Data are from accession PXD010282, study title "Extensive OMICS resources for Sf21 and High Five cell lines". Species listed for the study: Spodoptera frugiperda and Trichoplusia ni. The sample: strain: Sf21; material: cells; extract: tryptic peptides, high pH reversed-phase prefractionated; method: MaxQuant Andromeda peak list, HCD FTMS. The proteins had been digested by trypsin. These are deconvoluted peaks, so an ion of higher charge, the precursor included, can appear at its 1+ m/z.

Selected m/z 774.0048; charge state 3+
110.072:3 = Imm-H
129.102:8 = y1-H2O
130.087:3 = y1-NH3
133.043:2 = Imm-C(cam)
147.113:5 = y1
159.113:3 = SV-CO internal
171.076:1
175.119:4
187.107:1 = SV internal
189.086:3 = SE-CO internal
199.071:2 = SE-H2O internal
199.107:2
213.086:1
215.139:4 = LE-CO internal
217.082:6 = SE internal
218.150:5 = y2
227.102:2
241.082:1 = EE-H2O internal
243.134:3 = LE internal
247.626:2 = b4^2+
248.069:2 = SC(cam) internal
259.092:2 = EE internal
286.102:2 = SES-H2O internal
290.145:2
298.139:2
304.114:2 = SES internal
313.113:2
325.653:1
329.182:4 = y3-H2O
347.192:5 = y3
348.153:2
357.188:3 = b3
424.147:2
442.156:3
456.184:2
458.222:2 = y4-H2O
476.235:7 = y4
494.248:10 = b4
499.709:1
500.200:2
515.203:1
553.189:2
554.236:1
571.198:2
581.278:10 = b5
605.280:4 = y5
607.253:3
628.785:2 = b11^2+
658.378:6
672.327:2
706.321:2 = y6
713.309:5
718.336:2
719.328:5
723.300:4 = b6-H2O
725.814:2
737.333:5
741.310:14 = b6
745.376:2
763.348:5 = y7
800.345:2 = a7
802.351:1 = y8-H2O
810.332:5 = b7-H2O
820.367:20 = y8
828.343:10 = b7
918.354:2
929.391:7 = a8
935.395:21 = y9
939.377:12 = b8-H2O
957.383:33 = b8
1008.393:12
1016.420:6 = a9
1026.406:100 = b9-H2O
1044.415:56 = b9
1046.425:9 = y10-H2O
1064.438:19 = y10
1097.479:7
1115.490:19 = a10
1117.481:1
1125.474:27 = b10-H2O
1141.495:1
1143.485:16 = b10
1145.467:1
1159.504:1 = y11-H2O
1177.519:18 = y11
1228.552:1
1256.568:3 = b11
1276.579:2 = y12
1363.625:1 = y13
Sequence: RAEHSC(cam)SESVLEDGGTEEEAK (confidence 99%)
Modifications: carbamidomethylation on C6 | Elemental formula: C91H146N28O41S | Theoretical neutral mass: 2318.9921 Da | Share of listed intensity explained: 85% | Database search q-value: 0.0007